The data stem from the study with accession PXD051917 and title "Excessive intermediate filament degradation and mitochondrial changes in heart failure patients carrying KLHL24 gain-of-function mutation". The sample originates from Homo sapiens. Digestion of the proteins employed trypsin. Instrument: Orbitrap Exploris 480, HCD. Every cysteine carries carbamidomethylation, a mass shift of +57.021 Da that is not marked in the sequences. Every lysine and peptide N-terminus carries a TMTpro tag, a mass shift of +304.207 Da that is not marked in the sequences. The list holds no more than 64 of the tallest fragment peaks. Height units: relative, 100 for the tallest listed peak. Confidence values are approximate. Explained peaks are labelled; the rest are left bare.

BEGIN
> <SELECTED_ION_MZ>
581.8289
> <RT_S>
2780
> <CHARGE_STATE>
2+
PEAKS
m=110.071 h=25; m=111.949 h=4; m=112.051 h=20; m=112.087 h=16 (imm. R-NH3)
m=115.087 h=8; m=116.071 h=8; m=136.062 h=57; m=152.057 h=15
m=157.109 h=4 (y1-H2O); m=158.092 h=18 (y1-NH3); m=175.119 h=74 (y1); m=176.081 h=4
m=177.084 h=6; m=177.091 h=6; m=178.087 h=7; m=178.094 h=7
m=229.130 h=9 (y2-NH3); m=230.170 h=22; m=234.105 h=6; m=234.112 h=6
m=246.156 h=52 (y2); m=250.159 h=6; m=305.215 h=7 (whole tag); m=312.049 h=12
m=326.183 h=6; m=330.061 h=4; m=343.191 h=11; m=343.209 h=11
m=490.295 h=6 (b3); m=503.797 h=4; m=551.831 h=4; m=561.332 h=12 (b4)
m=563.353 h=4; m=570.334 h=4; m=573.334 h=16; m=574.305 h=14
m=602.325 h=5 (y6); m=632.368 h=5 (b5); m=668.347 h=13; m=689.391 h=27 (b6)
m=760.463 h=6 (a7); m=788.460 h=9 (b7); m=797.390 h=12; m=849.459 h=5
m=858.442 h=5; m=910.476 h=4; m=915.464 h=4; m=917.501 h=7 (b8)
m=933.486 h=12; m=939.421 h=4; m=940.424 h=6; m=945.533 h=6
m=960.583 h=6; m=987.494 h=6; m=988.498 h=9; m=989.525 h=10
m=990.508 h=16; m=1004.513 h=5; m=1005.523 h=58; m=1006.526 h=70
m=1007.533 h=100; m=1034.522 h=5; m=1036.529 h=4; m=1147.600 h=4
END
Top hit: GGAAAGVEAR
ID confidence: almost certain, 99%
Formula: C42[13C]7H84N14[15N]2O16
Theoretical neutral mass: 1161.6427 Da
Explained intensity: 28%
Backbone bonds with an ion: 7 of 9
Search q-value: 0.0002
From protein: Mitochondrial carrier homolog 1 (MTCH1, Q9NZJ7)
Species: Homo sapiens
Neutral mass: 1161.643 Da